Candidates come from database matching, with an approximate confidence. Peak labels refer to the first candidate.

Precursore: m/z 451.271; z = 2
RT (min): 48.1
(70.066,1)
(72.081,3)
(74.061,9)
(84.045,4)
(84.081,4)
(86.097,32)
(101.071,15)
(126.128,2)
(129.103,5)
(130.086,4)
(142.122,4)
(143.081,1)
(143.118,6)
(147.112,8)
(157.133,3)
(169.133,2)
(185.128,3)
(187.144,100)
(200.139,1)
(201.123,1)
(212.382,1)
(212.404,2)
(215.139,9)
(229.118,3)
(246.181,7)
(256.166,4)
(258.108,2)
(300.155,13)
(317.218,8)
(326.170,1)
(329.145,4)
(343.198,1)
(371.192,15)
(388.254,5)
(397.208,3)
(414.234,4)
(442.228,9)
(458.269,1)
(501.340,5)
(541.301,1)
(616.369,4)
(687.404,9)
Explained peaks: 147.112 y1 +K, 246.181 y2 +V, 317.218 y3 +A, 388.254 y4 +A, 501.340 y5 +L, 616.369 y6 +D, 687.404 y7 +A, 215.139 b2 +TL, 129.103 y1-H2O, 130.086 y1-NH3, 74.061 a1, 187.144 a2, 143.081 int AA, 157.133 int LA-CO, 185.128 int LA, 201.123 int DL-CO, 229.118 int DL, 256.166 int LAA, 300.155 int LAD, 371.192 int ADLA, 72.081 immonium V, 84.081 immonium K-NH3, 86.097 immonium L/I
Call: TLADLAAVK
Match probability: 0.99
Mods: none
Calculated monoisotopic mass: 900.5280 Da
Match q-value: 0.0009
Source protein: Small ribosomal subunit protein uS9 (rpsI, N0B3F2)
Order taken from the database: T1-L2

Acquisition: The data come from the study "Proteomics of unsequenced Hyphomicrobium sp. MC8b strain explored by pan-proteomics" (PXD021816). The sample is from Hyphomicrobium sp. MC8b. Experimental condition: strain: MC8b; material: cells; medium: mineral minimal medium; time: exponential phase; genome: PRJEB40967. Proteins were proteolysed with trypsin. The instrument in this experiment was Q Exactive HF.